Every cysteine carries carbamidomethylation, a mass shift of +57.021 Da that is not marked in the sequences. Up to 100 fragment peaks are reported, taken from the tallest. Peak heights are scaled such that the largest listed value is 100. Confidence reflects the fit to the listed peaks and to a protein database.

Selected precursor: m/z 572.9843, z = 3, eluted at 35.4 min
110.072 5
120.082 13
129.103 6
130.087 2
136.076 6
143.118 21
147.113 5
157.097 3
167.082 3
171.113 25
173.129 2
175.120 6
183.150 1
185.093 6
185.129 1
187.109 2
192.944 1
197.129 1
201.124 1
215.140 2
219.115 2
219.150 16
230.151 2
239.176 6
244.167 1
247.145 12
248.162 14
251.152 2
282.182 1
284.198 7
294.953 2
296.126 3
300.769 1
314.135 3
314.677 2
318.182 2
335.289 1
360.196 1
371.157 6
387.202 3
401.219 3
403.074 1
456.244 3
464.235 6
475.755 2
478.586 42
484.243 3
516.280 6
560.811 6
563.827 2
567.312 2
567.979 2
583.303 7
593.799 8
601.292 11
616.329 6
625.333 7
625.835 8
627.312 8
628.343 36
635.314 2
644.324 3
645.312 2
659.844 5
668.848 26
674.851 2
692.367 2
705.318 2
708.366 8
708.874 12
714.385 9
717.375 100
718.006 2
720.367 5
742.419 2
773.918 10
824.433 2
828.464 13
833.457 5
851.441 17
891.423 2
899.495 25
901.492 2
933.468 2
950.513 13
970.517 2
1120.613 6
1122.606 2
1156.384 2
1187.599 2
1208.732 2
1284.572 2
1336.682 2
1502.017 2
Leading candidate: GLLPSEGIVHLHSETK
P(correct): 99%
Modifications: none; Chemical formula: C76H125N21O24; Cleavages seen: 12 of 15; Organism: Homo sapiens; Observed mass: 1715.931 Da; Order taken from the database: G1-L2, G7-I8, S13-E14
Marked peaks: y1 +K = 147.113 | y2 +T = 248.162 | y4 +SE = 464.235 | y5 +H = 601.292 | y6 +L = 714.385 | y7 +H = 851.441 | y8 +V = 950.513 | y8²⁺ = 475.755 | y10 +GI = 1120.613 | y10²⁺ = 560.811 | y11²⁺ +E = 625.333 | y12 +S = 1336.682 | y12²⁺ = 668.848 | y13²⁺ +P = 717.375 | y13³⁺ = 478.586 | y14²⁺ +L = 773.918 | y14³⁺ = 516.280 | b2 +GL = 171.113 | b3 +L = 284.198 | y1-H2O = 129.103 | y1-NH3 = 130.087 | y2-H2O = 230.151 | y11-H2O²⁺ = 616.329 | y12-H2O²⁺ = 659.844 | y13-H2O²⁺ = 708.366 | a2 = 143.118 | parent-NH3³⁺ = 567.312 | internal-PS-CO = 157.097 | internal-PS-H2O = 167.082 | internal-PS = 185.093 | internal-HL = 251.152 | internal-PSE-H2O = 296.126 | internal-PSE = 314.135 | internal-PSEG = 371.157 | internal-PSEGI = 484.243 | Imm-H = 110.072 | y11²⁺ 13C = 625.835 | y13-H2O²⁺ 13C = 708.874

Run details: In terms of species, the sample is from Homo sapiens. The digesting enzyme was trypsin. Ions fragmented via HCD.